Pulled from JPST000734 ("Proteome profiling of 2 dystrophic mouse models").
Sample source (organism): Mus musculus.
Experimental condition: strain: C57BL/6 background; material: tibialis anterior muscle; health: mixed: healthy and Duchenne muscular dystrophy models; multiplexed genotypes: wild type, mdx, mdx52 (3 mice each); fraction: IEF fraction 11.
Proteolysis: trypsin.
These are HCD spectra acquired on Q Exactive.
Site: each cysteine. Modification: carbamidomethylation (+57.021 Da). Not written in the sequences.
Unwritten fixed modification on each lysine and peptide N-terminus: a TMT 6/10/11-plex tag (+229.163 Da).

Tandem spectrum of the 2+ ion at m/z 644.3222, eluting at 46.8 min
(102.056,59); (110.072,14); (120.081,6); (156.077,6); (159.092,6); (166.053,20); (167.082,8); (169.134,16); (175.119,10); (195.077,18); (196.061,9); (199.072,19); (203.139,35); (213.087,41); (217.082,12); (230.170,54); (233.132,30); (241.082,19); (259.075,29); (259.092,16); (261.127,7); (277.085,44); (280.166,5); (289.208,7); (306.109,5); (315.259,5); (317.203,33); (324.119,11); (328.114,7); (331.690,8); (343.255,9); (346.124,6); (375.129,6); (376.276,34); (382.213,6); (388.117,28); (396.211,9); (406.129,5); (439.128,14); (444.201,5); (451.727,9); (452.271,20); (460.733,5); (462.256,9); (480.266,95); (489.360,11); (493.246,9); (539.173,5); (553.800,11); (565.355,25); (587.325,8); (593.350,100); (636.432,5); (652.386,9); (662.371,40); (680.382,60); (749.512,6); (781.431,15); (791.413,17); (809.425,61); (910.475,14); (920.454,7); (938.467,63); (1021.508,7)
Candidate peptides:
- SYLSEEM(+15.99)IA: very strong
Modifications: oxidation on M7 | Chemical formula: C53[13C]4H91N10[15N]O20S | Calculated mass: 1286.6267 Da | Cleavages seen: 7 of 8 | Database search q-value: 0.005 | Protein match: Troponin C, skeletal muscle (Tnnc2, P20801) | Protein's organism: Mus musculus | Precursor neutral mass: 1286.630 Da
Interpreted peaks: Imm-E = 102.056; int(SE-H2O) = 199.072; y2+ = 203.139; int(SE) = 217.082; tag ion = 230.170; int(M(+15.99)I-CO) = 233.132; int(EE-H2O) = 241.082; int(EM(+15.99)-H2O) = 259.075; int(EE) = 259.092; int(M(+15.99)I) = 261.127; int(EM(+15.99)) = 277.085; a1+ = 289.208; b1+ = 317.203; int(SEE-H2O) = 328.114; int(SEE) = 346.124; int(EEM(+15.99)-H2O) = 388.117; int(EEM(+15.99)) = 406.129; a2+ = 452.271; b2-H2O+ = 462.256; b2+ = 480.266; a3+ = 565.355; b3+ = 593.350; a4+ = 652.386; b4-H2O+ = 662.371; b4+ = 680.382; a5+ = 781.431; b5-H2O+ = 791.413; b5+ = 809.425; a6+ = 910.475; b6-H2O+ = 920.454; b6+ = 938.467; b7-CH4SO+ = 1021.508